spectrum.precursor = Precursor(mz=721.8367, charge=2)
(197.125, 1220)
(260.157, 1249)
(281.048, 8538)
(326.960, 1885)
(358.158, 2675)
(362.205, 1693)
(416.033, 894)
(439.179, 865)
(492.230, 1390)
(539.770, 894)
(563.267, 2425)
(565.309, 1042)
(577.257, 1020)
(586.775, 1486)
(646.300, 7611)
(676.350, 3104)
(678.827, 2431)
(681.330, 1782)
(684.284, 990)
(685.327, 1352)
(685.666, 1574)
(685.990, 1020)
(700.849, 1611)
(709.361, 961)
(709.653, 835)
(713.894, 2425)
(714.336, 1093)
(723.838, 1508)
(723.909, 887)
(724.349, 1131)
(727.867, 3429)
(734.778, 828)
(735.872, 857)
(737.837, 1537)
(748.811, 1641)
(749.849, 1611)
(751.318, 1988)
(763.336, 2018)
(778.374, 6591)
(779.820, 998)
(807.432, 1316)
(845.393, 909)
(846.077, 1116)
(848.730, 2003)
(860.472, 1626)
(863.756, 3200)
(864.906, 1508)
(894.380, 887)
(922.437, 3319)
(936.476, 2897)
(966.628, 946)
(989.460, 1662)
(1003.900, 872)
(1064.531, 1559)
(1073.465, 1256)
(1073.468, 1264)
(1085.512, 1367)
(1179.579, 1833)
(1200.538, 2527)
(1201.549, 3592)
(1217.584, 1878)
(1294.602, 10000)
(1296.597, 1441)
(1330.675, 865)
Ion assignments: 646.30 (y5) | 922.44 (y7 +YL) | 1085.51 (y8 +Y) | 1200.54 (y9 +D) | 358.16 (b3 +LED) | 684.28 (b5 +YY) | 1201.55 (y9 M+1)
Possible identities: {"LEDYYLPNEMR": "90%"}
PTMs: none
Formula: C64H95N15O21S
Calculated monoisotopic mass: 1441.6548 Da
Bonds covered: 5 of 10
Precursor neutral mass: 1441.659 Da
Residues whose order the peaks leave open: L1-E2, P7-R11

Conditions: Species: Cuniculiplasma divulgatum. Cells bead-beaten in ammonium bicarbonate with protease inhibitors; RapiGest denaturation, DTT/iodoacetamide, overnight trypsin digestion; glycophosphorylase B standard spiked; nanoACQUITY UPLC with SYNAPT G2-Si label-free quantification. Conditions of this sample: strain: S5 (JCM 30642T); material: cells; medium: modified DSMZ medium 88. Digestion of the proteins employed trypsin.